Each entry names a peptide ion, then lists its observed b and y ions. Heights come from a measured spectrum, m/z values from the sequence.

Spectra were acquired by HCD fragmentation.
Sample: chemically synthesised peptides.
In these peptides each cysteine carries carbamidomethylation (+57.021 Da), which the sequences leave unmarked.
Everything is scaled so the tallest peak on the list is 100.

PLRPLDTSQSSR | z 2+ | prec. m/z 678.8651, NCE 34
175.119 23 y1
211.144 9 b2
262.151 3 y2
349.183 3 y3
367.245 41 b3
477.242 1 y4
495.746 4 y9^2+
504.777 3 b9^2+
548.293 2 b10^2+
564.274 4 y5
573.797 7 y10^2+
577.382 3 b5
591.809 2 b11^2+
630.339 5 y11^2+
665.321 69 y6
692.409 56 b6
780.348 9 y7
793.457 4 b7
880.489 6 b8
893.432 3 y8
990.485 100 y9
1008.547 10 b9
1095.579 4 b10
1182.611 8 b11

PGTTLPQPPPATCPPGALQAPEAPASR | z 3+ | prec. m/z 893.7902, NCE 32
175.119 18 y1
256.129 8 b3
262.151 1 y2
357.177 4 b4
364.190 4 y7^2+
430.241 14 y4
470.261 23 b5
501.278 20 y5
520.280 1 y10^2+
567.314 3 b6
630.321 1 y6
632.836 6 y13^2+
681.362 100 y14^2+
695.372 10 b7
727.373 70 y7
798.410 22 y8
889.478 1 b9
926.469 19 y9
944.473 5 y19^2+
992.999 6 y20^2+
1039.553 9 y10
1110.590 3 y11

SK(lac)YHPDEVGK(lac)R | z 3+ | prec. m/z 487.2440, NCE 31
175.119 20 y1
216.632 1 y3^2+
288.155 29 b2
388.201 2 y6^2+
400.682 8 b6^2+
432.257 48 y3
436.727 30 y7^2+
451.219 14 b3
465.204 4 b7^2+
505.257 10 y8^2+
531.325 21 y4
586.788 31 y9^2+
588.278 13 b4
660.367 25 y5
686.846 16 y10^2+
775.394 26 y6
800.357 2 b6
872.447 100 y7
929.400 9 b7
1009.506 2 y8
1085.490 1 b9

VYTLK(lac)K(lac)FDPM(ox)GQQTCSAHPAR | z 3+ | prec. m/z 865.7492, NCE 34
175.119 38 y1
246.156 6 y2
263.139 36 b2
343.209 100 y3
364.187 34 b3
480.268 36 y4
551.305 8 y5
638.337 18 y6
677.387 6 b5
1139.598 5 b8
1212.554 7 y11

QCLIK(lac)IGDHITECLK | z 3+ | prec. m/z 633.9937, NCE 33
147.113 100 y1
260.197 13 y2
650.318 14 y5

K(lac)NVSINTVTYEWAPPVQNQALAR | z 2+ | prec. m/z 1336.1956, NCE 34
175.119 10 y1
246.156 5 y2
315.166 20 b2
414.235 17 b3
800.437 7 y7
1093.611 100 y10
1164.648 27 y11
1350.728 17 y12
1479.770 8 y13
1642.834 7 y14
1743.881 16 y15